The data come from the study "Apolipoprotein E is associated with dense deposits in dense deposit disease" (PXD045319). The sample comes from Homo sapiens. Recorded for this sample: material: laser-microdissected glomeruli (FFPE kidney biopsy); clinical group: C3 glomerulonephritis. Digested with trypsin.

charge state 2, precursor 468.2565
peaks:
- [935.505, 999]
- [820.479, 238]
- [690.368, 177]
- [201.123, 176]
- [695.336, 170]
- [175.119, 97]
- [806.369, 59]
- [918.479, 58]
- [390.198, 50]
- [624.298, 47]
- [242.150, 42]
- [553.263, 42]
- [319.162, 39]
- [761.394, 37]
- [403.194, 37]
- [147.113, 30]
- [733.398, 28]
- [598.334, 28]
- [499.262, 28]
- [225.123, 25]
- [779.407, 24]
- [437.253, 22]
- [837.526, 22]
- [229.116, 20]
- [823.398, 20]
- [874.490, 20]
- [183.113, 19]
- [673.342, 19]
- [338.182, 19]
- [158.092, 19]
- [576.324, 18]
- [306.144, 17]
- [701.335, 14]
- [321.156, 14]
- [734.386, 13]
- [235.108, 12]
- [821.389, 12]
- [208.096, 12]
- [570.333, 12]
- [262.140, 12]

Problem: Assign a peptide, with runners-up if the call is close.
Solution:
1. DINRVYR 0.99

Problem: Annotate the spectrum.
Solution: 158.092: y1-NH3 | 175.119: y1 | 201.123: a2 | 229.116: b2 | 321.156: y2-NH3 | 338.182: y2 | 437.253: y3 | 499.262: b4 | 570.333: a5 | 576.324: y4-NH3 | 598.334: b5 | 690.368: y5-NH3 | 733.398: a6 | 761.394: b6 | 820.479: y6 | 935.505: prec
Probably mixed in: LQAAYAGDK [z=2] - 147.113: y1 | 242.150: b2 | 262.140: y2 | 319.162: y3 | 390.198: y4 | 553.263: y5 | 624.298: y6 | 695.336: y7 | 823.398: y8